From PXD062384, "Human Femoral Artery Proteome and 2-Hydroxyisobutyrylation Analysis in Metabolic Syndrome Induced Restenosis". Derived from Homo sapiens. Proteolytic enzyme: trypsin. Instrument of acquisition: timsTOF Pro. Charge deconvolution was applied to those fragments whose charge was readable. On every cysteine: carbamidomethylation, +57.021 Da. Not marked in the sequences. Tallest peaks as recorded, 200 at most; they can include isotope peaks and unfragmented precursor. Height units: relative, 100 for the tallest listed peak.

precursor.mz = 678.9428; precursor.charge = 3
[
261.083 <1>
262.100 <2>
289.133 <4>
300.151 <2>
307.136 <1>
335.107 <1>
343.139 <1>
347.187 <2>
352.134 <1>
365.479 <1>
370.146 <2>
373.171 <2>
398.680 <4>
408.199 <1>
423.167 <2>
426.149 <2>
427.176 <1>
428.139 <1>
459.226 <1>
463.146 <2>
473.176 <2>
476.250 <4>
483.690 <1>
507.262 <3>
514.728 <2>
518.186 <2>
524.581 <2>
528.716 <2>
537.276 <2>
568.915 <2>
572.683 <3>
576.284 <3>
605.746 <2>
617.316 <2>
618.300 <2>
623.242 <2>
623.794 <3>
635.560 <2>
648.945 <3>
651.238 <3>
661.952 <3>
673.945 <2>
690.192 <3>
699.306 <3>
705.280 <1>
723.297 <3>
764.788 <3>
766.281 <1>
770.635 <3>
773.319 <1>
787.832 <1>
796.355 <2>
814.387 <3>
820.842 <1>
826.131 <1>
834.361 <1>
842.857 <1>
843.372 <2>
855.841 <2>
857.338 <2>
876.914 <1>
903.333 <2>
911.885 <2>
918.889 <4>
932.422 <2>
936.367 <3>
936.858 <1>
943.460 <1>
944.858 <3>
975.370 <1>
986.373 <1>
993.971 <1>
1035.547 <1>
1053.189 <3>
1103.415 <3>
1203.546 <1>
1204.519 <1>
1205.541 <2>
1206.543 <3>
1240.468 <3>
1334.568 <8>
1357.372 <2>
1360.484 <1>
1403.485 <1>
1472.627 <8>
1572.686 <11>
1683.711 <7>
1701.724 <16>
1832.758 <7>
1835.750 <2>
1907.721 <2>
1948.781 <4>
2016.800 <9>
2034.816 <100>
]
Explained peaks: 408.199 (y(3) +TCK); 507.262 (y(4) +V); 932.422 (y(7) +HCQ); 1203.546 (y(10) +AAE); 1334.568 (y(11) +M); 1572.686 (y(13) +TH); 1701.724 (y(14) +E); 1832.758 (y(15) +M); 463.146 (b(4)); 903.333 (b(8)); 1103.415 (b(10) +AE); 1240.468 (b(11) +H); 764.788 (b(13)^2 +CQ); 944.858 (b(16)^2 +VTC); 289.133 (y(2)-H2O); 617.316 (y(5)-H2O); 618.300 (y(5)-NH3); 1683.711 (y(14)-H2O); 842.857 (y(14)-NH3^2); 855.841 (b(15)-H2O^2); 2034.816 (precursor)
Peptide call: SDMETHMAAEHCQVTCK, probability 99%
Chemical formula: C79H127N25O30S4
Mass error: +0.1 ppm
Bonds covered: 11 of 16
Measured neutral mass: 2033.807 Da
Residues whose order the peaks leave open: S1-D2, T5-H6, A9-E10, C12-Q13, T15-C16